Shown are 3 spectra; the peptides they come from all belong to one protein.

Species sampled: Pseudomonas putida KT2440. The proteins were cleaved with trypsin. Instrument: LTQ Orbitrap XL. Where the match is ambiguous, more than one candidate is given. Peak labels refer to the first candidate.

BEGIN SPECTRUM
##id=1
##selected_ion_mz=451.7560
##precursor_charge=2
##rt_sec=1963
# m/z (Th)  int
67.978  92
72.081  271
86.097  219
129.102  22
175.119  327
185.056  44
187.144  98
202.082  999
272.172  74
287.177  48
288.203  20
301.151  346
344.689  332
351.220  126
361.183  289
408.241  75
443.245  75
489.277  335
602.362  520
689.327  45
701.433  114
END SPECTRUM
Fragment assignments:
| m/z | ion |
|---|---|
| 175.119 | y1+ +R |
| 361.183 | y3+ +AD |
| 489.277 | y4+ +K |
| 602.362 | y5+ +L |
| 701.433 | y6+ +V |
| 351.220 | y6++ |
| 408.241 | y7++ +N |
| 202.082 | b2+ +SN |
| 301.151 | b3+ +V |
| 185.056 | b2-NH3+ |
| 443.245 | precursor-NH3++ |
| 72.081 | immonium V |
| 86.097 | immonium L/I |
Best candidate: SNVLKADR
Assignment confidence: almost certain

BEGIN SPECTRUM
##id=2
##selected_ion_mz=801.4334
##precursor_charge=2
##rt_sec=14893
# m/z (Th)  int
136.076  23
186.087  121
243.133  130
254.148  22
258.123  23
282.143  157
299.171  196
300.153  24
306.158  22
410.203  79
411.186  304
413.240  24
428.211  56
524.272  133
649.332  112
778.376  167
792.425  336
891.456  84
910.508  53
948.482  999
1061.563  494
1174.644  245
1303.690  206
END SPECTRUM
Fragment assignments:
| m/z | ion |
|---|---|
| 306.158 | y2+ +RM |
| 649.332 | y5+ +TLE |
| 778.376 | y6+ +E |
| 891.456 | y7+ +L |
| 948.482 | y8+ +G |
| 1061.563 | y9+ +L |
| 1174.644 | y10+ +L |
| 1303.690 | y11+ +E |
| 186.087 | b2+ +QG |
| 299.171 | b3+ +L |
| 428.211 | b4+ +E |
| 282.143 | b3-NH3+ |
| 410.203 | b4-H2O+ |
| 411.186 | b4-NH3+ |
| 524.272 | b5-NH3+ |
| 792.425 | precursor-H2O++ |
| 243.133 | LE internal |
| 300.153 | GLE internal |
| 413.240 | GLEL internal |
Best candidate: QGLELLGLETLERM
Assignment confidence: almost certain

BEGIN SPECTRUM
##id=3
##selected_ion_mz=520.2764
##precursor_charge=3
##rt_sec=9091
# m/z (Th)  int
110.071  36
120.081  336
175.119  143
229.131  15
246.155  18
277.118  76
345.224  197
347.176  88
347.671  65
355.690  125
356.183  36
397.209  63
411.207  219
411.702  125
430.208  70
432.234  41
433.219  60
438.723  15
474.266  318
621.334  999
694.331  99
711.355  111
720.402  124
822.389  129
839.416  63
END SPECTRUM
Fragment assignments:
| m/z | ion |
|---|---|
| 175.119 | y1+ +R |
| 246.155 | y2+ +A |
| 345.224 | y3+ +V |
| 474.266 | y4+ +E |
| 621.334 | y5+ +F |
| 720.402 | y6+ +V |
| 711.355 | b6+ |
| 356.183 | b6++ |
| 839.416 | b7+ +Q |
| 229.131 | y2-NH3+ |
| 432.234 | b4-H2O+ |
| 433.219 | b4-NH3+ |
| 694.331 | b6-NH3+ |
| 347.176 | b6-H2O++ |
| 347.671 | b6-NH3++ |
| 822.389 | b7-NH3+ |
| 411.207 | b7-H2O++ |
| 411.702 | b7-NH3++ |
| 277.118 | FE internal |
| 110.071 | immonium H |
| 120.081 | immonium F |
Best candidate: QALHFNQVFEVAR
Assignment confidence: almost certain

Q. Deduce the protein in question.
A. Arginine--tRNA ligase (argS, Q88CU1).

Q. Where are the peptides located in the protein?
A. SNVLKADR (327-334), QALHFNQVFEVAR (343-355), QGLELLGLETLERM (565-578).

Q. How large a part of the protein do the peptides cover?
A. Covered: 35 of 578 residues = 6%.